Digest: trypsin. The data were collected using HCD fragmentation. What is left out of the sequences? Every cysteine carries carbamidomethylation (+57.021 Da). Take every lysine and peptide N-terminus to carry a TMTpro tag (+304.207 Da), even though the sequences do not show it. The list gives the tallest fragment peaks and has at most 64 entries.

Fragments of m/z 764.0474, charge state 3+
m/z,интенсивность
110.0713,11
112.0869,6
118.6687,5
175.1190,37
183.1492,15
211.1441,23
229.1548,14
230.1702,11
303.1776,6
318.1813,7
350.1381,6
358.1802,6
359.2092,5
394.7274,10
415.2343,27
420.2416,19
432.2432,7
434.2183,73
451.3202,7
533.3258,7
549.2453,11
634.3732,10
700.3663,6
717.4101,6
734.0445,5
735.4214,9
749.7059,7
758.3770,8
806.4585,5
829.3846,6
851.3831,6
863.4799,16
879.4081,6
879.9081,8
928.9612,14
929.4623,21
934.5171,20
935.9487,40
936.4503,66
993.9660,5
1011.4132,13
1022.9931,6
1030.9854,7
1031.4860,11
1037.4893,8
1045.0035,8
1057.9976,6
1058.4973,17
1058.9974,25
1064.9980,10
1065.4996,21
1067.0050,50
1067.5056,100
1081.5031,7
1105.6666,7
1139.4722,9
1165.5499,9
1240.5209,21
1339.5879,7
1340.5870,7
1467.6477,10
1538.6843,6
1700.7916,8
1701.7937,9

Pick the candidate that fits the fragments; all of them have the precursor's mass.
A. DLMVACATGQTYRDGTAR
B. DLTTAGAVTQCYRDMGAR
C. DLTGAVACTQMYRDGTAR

Candidate B.

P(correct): 99%
Ion assignments:
112.0869: immonium R-NH3
175.1190: y(1)
303.1776: y(3)
420.2416: b(1)
434.2183: y(4)
533.3258: b(2)
549.2453: y(5)
634.3732: b(3)
717.4101: b(4)-H2O
735.4214: b(4)
758.3770: p-NH3+++
806.4585: b(5)
851.3831: y(7)-NH3
863.4799: b(6)
879.4081: y(16)++
879.9081: y(16)++ 13C
928.9612: b(14)++
929.4623: b(14)++ 13C
934.5171: b(7)
935.9487: y(17)++
936.4503: y(17)++ 13C
1011.4132: y(8)-NH3
1022.9931: b(16)++
1139.4722: y(9)-NH3
1240.5209: y(10)-NH3
1339.5879: y(11)-NH3
1340.5870: y(11)-NH3 13C
1467.6477: y(13)-NH3
1538.6843: y(14)-NH3